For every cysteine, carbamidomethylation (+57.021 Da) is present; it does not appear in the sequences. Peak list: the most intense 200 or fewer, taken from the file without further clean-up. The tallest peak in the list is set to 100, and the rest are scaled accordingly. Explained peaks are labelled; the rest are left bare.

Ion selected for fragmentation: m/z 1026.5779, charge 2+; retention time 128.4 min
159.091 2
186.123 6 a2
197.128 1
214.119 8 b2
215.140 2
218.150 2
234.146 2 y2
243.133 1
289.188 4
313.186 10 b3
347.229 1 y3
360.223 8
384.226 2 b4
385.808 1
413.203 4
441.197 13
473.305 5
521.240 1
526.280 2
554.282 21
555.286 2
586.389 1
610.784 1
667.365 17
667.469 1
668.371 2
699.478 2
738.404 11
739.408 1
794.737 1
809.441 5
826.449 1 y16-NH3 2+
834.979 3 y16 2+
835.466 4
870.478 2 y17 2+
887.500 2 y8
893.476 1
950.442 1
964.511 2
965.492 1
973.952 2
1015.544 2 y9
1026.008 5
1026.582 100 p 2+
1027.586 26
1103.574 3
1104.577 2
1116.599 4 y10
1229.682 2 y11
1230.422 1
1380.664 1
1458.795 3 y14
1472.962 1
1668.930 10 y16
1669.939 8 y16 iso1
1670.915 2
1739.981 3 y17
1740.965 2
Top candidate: NVVAPLGTALTQNQANLLSK
Estimated confidence: very high, 99%
PTMs: none
Formula: C89H154N26O29
Matched intensity: 51%
Species: Aquifex aeolicus
Precursor neutral mass: 2051.141 Da
Residues whose order the peaks leave open: N1-V2, P5-L6, G7-A9, N13-L17, S19-K20

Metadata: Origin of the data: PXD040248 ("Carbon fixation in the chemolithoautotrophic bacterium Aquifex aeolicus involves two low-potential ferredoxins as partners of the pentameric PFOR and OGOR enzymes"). The biological material was derived from Aquifex aeolicus. Sample conditions: strain: VF5; material: cells; medium: SME mineral medium with thiosulfate under H2/CO2; time: late exponential phase; extract: total protein extract (5% SDS), S-Trap digestion. Peptides were generated by digestion with trypsin. Peptides were fragmented with HCD and the spectra were recorded on Q Exactive.